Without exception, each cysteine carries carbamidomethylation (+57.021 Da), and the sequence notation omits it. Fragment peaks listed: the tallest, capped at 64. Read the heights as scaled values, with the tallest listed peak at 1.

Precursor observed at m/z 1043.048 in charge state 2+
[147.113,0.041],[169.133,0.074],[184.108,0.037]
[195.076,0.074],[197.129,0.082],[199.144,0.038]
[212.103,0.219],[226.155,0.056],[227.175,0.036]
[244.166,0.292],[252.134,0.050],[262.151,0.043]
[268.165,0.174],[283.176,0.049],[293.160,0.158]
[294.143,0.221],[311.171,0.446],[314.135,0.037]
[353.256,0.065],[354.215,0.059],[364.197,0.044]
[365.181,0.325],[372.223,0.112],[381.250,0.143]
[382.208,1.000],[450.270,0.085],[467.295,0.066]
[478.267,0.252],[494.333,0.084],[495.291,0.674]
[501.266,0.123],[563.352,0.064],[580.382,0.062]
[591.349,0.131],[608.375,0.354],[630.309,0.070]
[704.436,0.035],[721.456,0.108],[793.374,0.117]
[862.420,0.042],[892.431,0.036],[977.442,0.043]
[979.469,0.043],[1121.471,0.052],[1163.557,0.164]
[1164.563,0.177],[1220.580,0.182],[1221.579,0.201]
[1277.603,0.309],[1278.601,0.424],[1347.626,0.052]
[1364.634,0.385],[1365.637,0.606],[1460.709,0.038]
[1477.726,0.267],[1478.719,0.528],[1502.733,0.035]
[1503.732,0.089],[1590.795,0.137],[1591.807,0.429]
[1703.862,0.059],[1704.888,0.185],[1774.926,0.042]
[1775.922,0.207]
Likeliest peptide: NPVAIILSGGPSSVYEEGAPK (confidence 0.99)
Precursor neutral mass: 2084.081 Da
Fragment matches:
[147.113,0.041] y1+,[169.133,0.074] PV-CO internal,[184.108,0.037] a2+
[195.076,0.074] b2-NH3+,[197.129,0.082] PV internal,[199.144,0.038] ?
[212.103,0.219] b2+,[226.155,0.056] y2-H2O+,[227.175,0.036] II internal
[244.166,0.292] y2+,[252.134,0.050] ?,[262.151,0.043] ?
[268.165,0.174] PVA internal,[283.176,0.049] a3+,[293.160,0.158] b3-H2O+
[294.143,0.221] b3-NH3+,[311.171,0.446] b3+,[314.135,0.037] ?
[353.256,0.065] ?,[354.215,0.059] y4-H2O+,[364.197,0.044] b4-H2O+
[365.181,0.325] b4-NH3+,[372.223,0.112] y4+,[381.250,0.143] PVAI internal
[382.208,1.000] b4+,[450.270,0.085] ?,[467.295,0.066] a5+
[478.267,0.252] b5-NH3+,[494.333,0.084] PVAII internal,[495.291,0.674] b5+
[501.266,0.123] y5+,[563.352,0.064] ?,[580.382,0.062] a6+
[591.349,0.131] b6-NH3+,[608.375,0.354] b6+,[630.309,0.070] y6+
[704.436,0.035] b7-NH3+,[721.456,0.108] b7+,[793.374,0.117] y7+
[862.420,0.042] ?,[892.431,0.036] ?,[977.442,0.043] ?
[979.469,0.043] y9+,[1121.471,0.052] ?,[1163.557,0.164] y11+
[1164.563,0.177] y11+ isotope,[1220.580,0.182] y12+,[1221.579,0.201] y12+ isotope
[1277.603,0.309] y13+,[1278.601,0.424] y13+ isotope,[1347.626,0.052] ?
[1364.634,0.385] y14+,[1365.637,0.606] y14+ isotope,[1460.709,0.038] ?
[1477.726,0.267] y15+,[1478.719,0.528] ?,[1502.733,0.035] ?
[1503.732,0.089] ?,[1590.795,0.137] y16+,[1591.807,0.429] ?
[1703.862,0.059] ?,[1704.888,0.185] ?,[1774.926,0.042] y18+
[1775.922,0.207] ?

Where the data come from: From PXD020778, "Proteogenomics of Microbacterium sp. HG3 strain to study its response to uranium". organism=Microbacterium sp. Recorded for this sample: strain: HG3. Proteolysis: trypsin. Measured on Q Exactive HF.